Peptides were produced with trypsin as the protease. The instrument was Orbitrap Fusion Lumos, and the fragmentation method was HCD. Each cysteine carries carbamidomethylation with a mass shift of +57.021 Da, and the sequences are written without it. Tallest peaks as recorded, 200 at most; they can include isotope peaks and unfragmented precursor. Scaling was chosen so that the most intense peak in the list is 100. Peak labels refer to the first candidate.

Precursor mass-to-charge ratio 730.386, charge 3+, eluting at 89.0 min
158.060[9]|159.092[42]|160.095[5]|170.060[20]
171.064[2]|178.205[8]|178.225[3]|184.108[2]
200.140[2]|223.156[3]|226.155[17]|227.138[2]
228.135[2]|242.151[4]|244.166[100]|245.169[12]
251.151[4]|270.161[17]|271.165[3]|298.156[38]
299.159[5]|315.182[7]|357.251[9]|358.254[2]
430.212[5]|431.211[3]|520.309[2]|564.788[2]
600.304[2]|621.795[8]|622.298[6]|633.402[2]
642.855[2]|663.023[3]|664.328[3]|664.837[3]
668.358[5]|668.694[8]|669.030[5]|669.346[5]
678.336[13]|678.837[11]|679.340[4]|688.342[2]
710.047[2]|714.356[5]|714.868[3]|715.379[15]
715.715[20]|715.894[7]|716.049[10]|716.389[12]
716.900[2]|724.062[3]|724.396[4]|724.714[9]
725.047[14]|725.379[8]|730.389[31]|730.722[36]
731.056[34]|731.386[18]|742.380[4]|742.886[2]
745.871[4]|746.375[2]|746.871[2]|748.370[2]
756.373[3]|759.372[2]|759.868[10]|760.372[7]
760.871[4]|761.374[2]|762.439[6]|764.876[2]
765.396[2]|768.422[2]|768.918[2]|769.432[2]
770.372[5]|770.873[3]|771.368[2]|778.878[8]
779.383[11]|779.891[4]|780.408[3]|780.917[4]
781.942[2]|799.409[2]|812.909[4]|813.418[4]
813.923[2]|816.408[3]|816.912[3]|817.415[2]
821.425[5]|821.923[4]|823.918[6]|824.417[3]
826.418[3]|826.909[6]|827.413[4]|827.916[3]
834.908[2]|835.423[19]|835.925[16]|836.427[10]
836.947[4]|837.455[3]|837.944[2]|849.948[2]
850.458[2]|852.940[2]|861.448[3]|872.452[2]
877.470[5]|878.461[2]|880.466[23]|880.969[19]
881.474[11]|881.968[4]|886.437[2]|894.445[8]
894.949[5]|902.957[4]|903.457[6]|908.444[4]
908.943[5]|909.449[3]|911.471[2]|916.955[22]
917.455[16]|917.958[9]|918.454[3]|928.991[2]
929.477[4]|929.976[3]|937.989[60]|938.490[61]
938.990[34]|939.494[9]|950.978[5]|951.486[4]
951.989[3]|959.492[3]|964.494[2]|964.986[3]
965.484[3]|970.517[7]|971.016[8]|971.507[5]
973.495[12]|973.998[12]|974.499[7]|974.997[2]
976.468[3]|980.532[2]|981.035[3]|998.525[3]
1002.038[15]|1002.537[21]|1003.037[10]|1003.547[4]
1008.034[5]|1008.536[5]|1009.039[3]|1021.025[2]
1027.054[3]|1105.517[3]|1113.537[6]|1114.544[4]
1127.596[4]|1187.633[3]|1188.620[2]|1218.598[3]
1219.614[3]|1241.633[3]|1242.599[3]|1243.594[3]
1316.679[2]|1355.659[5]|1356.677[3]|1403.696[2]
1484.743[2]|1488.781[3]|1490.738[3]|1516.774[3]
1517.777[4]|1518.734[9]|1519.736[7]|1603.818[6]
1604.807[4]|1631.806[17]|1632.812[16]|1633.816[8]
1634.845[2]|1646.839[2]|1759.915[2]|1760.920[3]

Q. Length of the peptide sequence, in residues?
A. 17 residues.

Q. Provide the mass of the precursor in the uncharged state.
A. The neutral mass is 2188.136 Da, from (m/z − 1.00728) × 3.

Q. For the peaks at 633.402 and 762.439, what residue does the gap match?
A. The gap amounts to 129.037; the matching residue is glutamate (E) at residue mass 129.043.

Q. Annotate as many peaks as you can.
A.
m/z 159.092: immonium W
m/z 160.095: immonium W isotope
m/z 223.156: internal HI-CO
m/z 226.155: y2-H2O
m/z 227.138: y2-NH3
m/z 244.166: y2
m/z 245.169: y2 isotope
m/z 251.151: internal HI
m/z 298.156: b2-NH3
m/z 299.159: b2-NH3 isotope
m/z 315.182: b2
m/z 357.251: y3
m/z 358.254: y3 isotope
m/z 430.212: b3
m/z 520.309: y4
m/z 600.304: b9++
m/z 633.402: y5
m/z 668.358: y16+++
m/z 668.694: y16+++ isotope
m/z 669.030: y16+++ 2nd isotope
m/z 714.356: b11++
m/z 715.894: y11++
m/z 724.714: precursor-NH3+++
m/z 725.047: precursor-NH3+++ isotope
m/z 725.379: precursor-NH3+++ 2nd isotope
m/z 730.389: precursor+++
m/z 730.722: precursor+++ isotope
m/z 731.056: precursor+++ 2nd isotope
m/z 731.386: precursor+++ 3rd isotope
m/z 759.372: b6
m/z 762.439: y6
m/z 770.372: b12-NH3++
m/z 770.873: b12-NH3++ isotope
m/z 771.368: b12-NH3++ 2nd isotope
m/z 778.878: b12++
m/z 779.383: b12++ isotope
m/z 779.891: b12++ 2nd isotope
m/z 780.408: y12++
m/z 780.917: y12++ isotope
m/z 826.418: b13-H2O++
m/z 826.909: b13-NH3++
m/z 827.413: b13-NH3++ isotope
m/z 827.916: b13-NH3++ 2nd isotope
m/z 835.423: b13++
m/z 835.925: b13++ isotope
m/z 836.427: b13++ 2nd isotope
m/z 836.947: y13++
m/z 837.455: y13++ isotope
m/z 877.470: y7
m/z 880.466: y14++
m/z 880.969: y14++ isotope
m/z 881.474: y14++ 2nd isotope
m/z 881.968: y14++ 3rd isotope
m/z 908.444: b14-NH3++
m/z 908.943: b14-NH3++ isotope
m/z 909.449: b14-NH3++ 2nd isotope
m/z 916.955: b14++
m/z 917.455: b14++ isotope
m/z 917.958: b14++ 2nd isotope
m/z 918.454: b14++ 3rd isotope
m/z 928.991: y15-H2O++
m/z 929.477: y15-NH3++
m/z 929.976: y15-NH3++ isotope
m/z 937.989: y15++
m/z 938.490: y15++ isotope
m/z 938.990: y15++ 2nd isotope
m/z 939.494: y15++ 3rd isotope
m/z 964.494: b15-H2O++
m/z 973.495: b15++
m/z 973.998: b15++ isotope
m/z 974.499: b15++ 2nd isotope
m/z 974.997: b15++ 3rd isotope
m/z 1002.038: y16++
m/z 1002.537: y16++ isotope
m/z 1003.037: y16++ 2nd isotope
m/z 1003.547: y16++ 3rd isotope
m/z 1127.596: y9

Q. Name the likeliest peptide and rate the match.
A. WKDSLEFRHIDELYLPK
Estimated probability: 99%